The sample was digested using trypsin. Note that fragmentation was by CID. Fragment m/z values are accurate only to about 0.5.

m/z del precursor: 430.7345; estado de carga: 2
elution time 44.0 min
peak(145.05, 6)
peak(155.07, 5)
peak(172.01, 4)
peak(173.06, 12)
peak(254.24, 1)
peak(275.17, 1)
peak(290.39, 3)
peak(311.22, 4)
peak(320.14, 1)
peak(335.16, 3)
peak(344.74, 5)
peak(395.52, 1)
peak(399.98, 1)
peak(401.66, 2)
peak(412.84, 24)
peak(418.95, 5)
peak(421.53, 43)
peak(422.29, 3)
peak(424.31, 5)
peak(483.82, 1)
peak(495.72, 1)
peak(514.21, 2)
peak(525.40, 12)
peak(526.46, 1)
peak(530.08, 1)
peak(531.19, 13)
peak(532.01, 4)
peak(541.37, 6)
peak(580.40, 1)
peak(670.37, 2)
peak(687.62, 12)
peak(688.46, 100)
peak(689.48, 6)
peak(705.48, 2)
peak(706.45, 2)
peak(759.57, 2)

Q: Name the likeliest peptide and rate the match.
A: TAFDTVAK(+8)
Est. probability: 95%

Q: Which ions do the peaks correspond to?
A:
m/z 541.37: y5
m/z 688.46: y6 +F
m/z 344.74: y6^2
m/z 173.06: b2 +TA
m/z 670.37: y6-H2O
m/z 145.05: a2
m/z 421.53: precursor-H2O^2
m/z 689.48: y6+i

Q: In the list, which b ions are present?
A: b2.

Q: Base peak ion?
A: The signal at m/z 688.46 is annotated y6: the last 6 residues (FDTVAK), charge 1+.

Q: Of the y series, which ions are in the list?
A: y5 and y6.

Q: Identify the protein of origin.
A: Alkaline shock response membrane anchor protein AmaP (NWMN_2088, A0A0H3K9V4), residues 98 to 105.